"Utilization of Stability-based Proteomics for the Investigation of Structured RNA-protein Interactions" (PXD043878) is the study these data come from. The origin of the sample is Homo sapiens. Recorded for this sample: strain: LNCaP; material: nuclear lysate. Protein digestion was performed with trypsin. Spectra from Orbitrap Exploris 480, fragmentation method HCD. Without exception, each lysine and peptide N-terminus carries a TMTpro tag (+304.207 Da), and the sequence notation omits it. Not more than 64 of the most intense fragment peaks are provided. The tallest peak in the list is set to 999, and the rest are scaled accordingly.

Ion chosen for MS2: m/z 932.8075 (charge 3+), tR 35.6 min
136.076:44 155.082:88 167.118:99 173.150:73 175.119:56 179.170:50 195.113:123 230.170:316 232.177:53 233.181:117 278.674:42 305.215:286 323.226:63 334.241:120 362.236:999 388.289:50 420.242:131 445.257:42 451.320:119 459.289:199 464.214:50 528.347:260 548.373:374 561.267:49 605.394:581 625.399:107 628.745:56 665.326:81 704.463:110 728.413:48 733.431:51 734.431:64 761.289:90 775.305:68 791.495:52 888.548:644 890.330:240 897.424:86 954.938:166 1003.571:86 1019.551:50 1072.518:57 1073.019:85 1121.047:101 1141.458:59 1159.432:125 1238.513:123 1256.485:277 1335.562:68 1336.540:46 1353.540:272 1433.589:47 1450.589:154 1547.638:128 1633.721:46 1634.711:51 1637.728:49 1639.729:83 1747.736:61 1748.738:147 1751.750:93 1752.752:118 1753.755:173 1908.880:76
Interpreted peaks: 451.320 [y1 +K]; 548.373 [y2 +P]; 605.394 [y3 +G]; 704.463 [y4 +V]; 791.495 [y5 +S]; 888.548 [y6 +P]; 1003.571 [y7 +D]; 1072.518 [y17^2]; 1121.047 [y18^2 +P]; 362.236 [b1 +G]; 459.289 [b2 +P]; 1019.551 [b8]; 897.424 [b14^2]; 1908.880 [b15 +D]; 954.938 [b15^2]; 334.241 [a1]; 528.347 [a3]; 155.082 [int(PG)]; 167.118 [int(PP-CO)]; 195.113 [int(PP)]; 464.214 [int(PPPGD)]; 561.267 [int(PPPPGD)]; 305.215 [tag ion]; 1073.019 [y17^2 isotope]
Peptide call: GPPPPPGDENREMDDPSVGPK (confidence 99%)
Mods: only the fixed ones | Chemical formula: C108[13C]14H192N28[15N]4O40S | Precursor mass error: -1.4 ppm | Explained intensity: 55% | Bonds covered: 12 of 20 | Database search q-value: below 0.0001 | Protein: Splicing factor 3B subunit 2 (SF3B2, Q13435) | Protein's organism: Homo sapiens | Precursor neutral mass: 2795.401 Da | Order not fixed by the main ion series: P5-D8, E9-D14